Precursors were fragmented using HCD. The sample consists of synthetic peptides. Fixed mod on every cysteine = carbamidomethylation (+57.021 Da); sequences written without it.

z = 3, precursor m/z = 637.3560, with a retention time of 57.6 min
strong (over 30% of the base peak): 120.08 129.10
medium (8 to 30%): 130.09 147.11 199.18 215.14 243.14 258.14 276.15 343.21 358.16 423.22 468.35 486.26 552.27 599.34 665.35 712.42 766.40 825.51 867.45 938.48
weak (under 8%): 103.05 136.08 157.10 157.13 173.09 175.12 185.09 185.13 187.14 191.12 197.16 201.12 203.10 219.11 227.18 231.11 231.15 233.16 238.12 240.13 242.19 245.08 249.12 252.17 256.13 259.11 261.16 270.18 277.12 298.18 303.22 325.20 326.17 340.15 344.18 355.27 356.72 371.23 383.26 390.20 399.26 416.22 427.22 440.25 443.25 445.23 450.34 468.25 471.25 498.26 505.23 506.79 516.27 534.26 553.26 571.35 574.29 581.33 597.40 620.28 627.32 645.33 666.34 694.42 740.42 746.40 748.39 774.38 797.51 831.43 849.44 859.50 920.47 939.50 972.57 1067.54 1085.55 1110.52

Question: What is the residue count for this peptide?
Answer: Its length is 16 residues.

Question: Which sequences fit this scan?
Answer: LIKIEDIFATTLEFEK
Reliability: almost certain

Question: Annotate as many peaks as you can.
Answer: y1+ at 147.11, y2+ at 276.15, y3+ at 423.22, y4+ at 552.27, y5+ at 665.35, y6+ at 766.40, y7+ at 867.45, y8+ at 938.48, y9+ at 1085.55, b2+ at 227.18, b3+ at 355.27, b4+ at 468.35, b5+ at 597.40, b6+ at 712.42, b6++ at 356.72, b7+ at 825.51, y1-H2O+ at 129.10, y1-NH3+ at 130.09, y2-H2O+ at 258.14, y4-H2O+ at 534.26, y6-H2O+ at 748.39, y7-H2O+ at 849.44, y8-H2O+ at 920.47, y9-H2O+ at 1067.54, b4-H2O+ at 450.34, a2+ at 199.18, a7+ at 797.51, internal-AT at 173.09, internal-TT-H2O at 185.09, internal-TL-CO at 187.14, internal-FA-CO at 191.12, internal-TT at 203.10, internal-TL at 215.14, internal-FA at 219.11, internal-IF-CO at 233.16, internal-IK at 242.19, internal-IE at 243.14, internal-ED at 245.08, internal-EF-CO at 249.12, internal-EF-H2O at 259.11, internal-IF at 261.16, internal-EF at 277.12, internal-TLE-H2O at 326.17, internal-IED-H2O at 340.15, internal-TLE at 344.18, internal-IED at 358.16, internal-KIE at 371.23, internal-LEF at 390.20, internal-TTLE at 445.23, internal-IEDI at 471.25, internal-KIED at 486.26, internal-EDIF at 505.23, immonium F at 120.08

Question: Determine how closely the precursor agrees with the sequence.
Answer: We calculate m/z 637.3556, so the error is +0.7 ppm.

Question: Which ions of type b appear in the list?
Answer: b2, b3, b4, b5, b6 and b7.